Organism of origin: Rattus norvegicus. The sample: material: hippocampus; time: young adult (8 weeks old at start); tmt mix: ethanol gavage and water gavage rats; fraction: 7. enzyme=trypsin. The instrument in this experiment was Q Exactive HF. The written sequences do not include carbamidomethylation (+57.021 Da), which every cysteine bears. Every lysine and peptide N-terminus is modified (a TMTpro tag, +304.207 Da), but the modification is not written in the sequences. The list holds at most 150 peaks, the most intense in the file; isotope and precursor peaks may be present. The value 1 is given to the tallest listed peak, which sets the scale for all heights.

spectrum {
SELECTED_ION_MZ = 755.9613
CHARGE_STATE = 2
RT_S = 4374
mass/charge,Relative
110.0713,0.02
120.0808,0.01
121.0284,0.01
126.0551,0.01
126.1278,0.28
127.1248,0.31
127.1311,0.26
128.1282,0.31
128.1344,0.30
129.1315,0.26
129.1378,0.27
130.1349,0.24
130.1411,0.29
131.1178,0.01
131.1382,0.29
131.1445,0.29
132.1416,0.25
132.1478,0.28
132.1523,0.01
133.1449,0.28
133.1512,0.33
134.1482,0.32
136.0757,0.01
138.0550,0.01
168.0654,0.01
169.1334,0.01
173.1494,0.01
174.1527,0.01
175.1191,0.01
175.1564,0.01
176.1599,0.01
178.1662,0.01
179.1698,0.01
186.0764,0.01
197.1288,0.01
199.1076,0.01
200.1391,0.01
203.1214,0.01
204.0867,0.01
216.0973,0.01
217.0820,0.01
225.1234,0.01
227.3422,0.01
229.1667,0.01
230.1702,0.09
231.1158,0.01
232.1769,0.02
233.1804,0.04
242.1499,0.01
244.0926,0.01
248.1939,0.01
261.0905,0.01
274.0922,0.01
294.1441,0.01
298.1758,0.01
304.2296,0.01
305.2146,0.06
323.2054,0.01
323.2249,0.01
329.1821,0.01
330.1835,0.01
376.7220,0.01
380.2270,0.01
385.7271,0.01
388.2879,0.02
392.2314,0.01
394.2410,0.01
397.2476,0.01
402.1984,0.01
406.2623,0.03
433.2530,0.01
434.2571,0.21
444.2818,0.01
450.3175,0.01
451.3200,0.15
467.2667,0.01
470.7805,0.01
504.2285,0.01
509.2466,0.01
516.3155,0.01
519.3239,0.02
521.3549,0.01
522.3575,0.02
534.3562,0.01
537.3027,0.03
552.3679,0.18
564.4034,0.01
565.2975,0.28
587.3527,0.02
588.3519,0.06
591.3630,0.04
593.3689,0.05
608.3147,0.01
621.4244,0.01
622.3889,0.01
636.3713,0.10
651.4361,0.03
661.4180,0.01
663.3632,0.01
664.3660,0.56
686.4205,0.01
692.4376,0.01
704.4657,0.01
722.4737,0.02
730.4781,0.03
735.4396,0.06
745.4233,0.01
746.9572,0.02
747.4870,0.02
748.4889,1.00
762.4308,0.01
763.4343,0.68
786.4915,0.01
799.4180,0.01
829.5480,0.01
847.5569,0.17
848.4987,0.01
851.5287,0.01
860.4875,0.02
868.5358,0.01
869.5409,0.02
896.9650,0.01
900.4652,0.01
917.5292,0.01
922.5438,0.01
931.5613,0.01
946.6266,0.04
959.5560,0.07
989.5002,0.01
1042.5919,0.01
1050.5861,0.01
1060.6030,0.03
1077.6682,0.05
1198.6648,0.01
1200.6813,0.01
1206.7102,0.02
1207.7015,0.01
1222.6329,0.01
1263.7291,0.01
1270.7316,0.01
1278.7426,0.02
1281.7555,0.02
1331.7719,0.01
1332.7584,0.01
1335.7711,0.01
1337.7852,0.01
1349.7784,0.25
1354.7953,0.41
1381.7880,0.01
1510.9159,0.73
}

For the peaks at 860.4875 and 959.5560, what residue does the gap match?
The difference is 99.0685, which corresponds to valine (V), residue mass 99.0684.

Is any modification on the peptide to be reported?
None to report.

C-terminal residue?
Lysine, written K.

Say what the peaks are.
451.3200 -> y1; 552.3679 -> y2; 651.4361 -> y3; 748.4889 -> y4; 847.5569 -> y5; 946.6266 -> y6; 1077.6682 -> y7; 434.2571 -> b1; 565.2975 -> b2; 664.3660 -> b3; 763.4343 -> b4; 860.4875 -> b5; 959.5560 -> b6; 1060.6030 -> b7; 534.3562 -> y2-H2O; 730.4781 -> y4-H2O; 829.5480 -> y5-H2O; 745.4233 -> b4-H2O; 1042.5919 -> b7-H2O; 406.2623 -> a1; 537.3027 -> a2; 636.3713 -> a3; 735.4396 -> a4; 931.5613 -> a6; 746.9572 -> precursor-H2O^2; 1510.9159 -> precursor; 169.1334 -> int. VP-CO; 197.1288 -> int. VP; 203.1214 -> int. MV-CO; 231.1158 -> int. MV; 298.1758 -> int. PVT; 330.1835 -> int. MVV; 397.2476 -> int. VPVT; 305.2146 -> intact tag; 126.1278 -> reporter ion; 127.1248 -> reporter ion; 127.1311 -> reporter ion; 128.1282 -> reporter ion; 128.1344 -> reporter ion; 129.1315 -> reporter ion; 129.1378 -> reporter ion; 130.1349 -> reporter ion; 130.1411 -> reporter ion; 131.1382 -> reporter ion; 131.1445 -> reporter ion; 132.1416 -> reporter ion; 132.1478 -> reporter ion; 132.1523 -> reporter ion; 133.1449 -> reporter ion; 133.1512 -> reporter ion; 134.1482 -> reporter ion

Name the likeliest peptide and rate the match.
1. EMVVPVTK | 99%

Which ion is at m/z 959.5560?
That peak, m/z 959.5560, is b6: the first 6 residues (EMVVPV), charge 1+.

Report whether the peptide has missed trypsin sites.
Zero missed sites.